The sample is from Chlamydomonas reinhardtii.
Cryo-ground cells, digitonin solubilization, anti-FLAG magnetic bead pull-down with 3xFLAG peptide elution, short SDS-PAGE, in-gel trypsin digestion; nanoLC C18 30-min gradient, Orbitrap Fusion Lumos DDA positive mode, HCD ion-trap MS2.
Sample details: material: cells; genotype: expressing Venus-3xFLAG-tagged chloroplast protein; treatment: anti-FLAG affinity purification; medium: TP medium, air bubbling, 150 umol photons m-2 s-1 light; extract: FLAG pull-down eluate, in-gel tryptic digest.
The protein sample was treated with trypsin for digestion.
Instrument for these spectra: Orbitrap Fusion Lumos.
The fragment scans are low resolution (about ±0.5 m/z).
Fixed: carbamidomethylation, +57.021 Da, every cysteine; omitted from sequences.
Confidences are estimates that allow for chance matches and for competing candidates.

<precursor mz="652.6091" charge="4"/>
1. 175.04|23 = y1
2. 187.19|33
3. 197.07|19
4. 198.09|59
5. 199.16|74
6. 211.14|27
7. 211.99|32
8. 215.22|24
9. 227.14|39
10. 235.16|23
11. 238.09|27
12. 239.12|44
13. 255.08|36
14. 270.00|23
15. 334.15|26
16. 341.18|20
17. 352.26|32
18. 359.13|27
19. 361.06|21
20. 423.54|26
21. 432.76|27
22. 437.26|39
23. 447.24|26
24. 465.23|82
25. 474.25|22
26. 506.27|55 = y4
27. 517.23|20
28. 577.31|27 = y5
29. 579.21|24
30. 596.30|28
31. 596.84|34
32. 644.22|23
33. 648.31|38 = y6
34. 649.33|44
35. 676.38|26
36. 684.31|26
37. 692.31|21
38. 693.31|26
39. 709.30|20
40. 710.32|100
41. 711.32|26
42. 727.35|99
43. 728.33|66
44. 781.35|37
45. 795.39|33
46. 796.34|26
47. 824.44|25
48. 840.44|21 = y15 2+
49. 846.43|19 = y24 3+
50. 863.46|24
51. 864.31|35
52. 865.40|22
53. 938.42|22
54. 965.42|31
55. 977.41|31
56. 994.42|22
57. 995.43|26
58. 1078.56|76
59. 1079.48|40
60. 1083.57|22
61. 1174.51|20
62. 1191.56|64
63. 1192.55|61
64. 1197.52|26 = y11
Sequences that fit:
1) AGITTLQSGVKILKDGYDVAAPYAR 0.90
Elemental formula: C117H191N31O36; Calculated mass: 2606.4068 Da; Error: +0.2 ppm; Intensity explained: 9%; Cleavages seen: 7 of 24; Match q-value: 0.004; Order not shown by the fragments: G2-V10, K11-K14, D15-V19, P22-A24